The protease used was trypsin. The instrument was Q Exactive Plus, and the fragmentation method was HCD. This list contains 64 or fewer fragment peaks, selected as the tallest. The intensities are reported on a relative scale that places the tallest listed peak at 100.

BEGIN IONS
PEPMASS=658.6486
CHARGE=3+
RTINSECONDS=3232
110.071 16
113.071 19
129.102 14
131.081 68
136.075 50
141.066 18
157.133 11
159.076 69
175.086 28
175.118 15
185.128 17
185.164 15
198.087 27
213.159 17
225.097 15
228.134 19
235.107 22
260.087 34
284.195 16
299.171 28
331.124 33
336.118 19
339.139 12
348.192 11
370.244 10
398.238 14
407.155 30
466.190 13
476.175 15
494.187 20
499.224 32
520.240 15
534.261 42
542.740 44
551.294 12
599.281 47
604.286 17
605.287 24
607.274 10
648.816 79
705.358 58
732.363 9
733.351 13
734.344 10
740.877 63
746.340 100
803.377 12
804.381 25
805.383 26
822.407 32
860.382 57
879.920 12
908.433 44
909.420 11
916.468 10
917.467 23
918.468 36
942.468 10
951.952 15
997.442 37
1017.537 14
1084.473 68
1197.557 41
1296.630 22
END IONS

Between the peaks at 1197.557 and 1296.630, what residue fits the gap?
Measured gap 99.073 versus residue mass 99.068: a match to valine (V).

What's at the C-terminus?
Residue: arginine (R).

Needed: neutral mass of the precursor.
(m/z − 1.00728) × 3 = 1972.924 Da.

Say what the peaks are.
175.118,y1
534.261,y5
746.340,y7
860.382,y8
997.442,y9
499.224,y9++
1084.473,y10
542.740,y10++
1197.557,y11
599.281,y11++
1296.630,y12
648.816,y12++
705.358,y13++
740.877,y14++
822.407,y15++
879.920,y16++
908.433,y17++
951.952,y18++
159.076,b2
331.124,b4
494.187,b5
732.363,y14-NH3++
141.066,b2-H2O
198.087,b3-H2O
476.175,b5-H2O
131.081,a2
466.190,a5
157.133,internal-AI-CO
185.128,internal-AI
185.164,internal-IV-CO
213.159,internal-IV
225.097,internal-SH
235.107,internal-YA
260.087,internal-SGD
284.195,internal-AIV
336.118,internal-GDY
339.139,internal-SHN
348.192,internal-YAI
407.155,internal-GDYA
110.071,H immonium
136.075,Y immonium

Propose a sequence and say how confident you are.
ASGDYAIVISHNPDNGTSR (confident)

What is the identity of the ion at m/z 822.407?
The peak at m/z 822.407 is the ion y15++, which here means the last 15 residues (YAIVISHNPDNGTSR), charge 2+.

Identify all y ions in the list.
y1, y5, y7, y8, y9, y10, y11, y12, y13, y14, y15, y16, y17 and y18.